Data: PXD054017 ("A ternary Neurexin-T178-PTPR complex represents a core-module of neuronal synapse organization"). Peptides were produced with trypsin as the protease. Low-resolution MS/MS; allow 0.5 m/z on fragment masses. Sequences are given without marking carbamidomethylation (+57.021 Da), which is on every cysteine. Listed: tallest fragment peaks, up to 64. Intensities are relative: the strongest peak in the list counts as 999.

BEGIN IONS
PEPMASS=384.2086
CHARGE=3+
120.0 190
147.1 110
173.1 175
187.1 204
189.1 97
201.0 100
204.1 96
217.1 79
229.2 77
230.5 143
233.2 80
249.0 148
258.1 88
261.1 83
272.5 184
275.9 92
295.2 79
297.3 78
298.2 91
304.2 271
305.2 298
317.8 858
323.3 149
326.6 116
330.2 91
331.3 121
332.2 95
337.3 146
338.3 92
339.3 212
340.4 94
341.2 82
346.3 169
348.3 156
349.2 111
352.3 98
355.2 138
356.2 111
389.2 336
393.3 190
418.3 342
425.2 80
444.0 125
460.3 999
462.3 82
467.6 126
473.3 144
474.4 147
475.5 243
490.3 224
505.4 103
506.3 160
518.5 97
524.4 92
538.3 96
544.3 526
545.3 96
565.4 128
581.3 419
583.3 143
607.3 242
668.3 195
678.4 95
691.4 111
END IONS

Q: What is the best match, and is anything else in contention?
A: NKTEAFALEK [99%]

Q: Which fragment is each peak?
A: 120.0 -> immonium F | 147.1 -> y1 | 272.5 -> b5++ | 295.2 -> y5-H2O++ | 304.2 -> y5++ | 346.3 -> b6++ or y9+++ | 389.2 -> y3 | 460.3 -> y4 | 473.3 -> b4 | 544.3 -> b5 | 545.3 -> b5 13C | 607.3 -> y5 | 678.4 -> y6 | 691.4 -> b6

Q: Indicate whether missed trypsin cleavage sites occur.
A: Yes; the enzyme missed 1, after K2.

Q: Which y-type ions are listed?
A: y1, y3, y4, y5 and y6.

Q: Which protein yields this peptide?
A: Glycine receptor subunit alpha-3 (Glra3, Q91XP5, Mus musculus), residues 356 to 365 (shared; other genes: 2).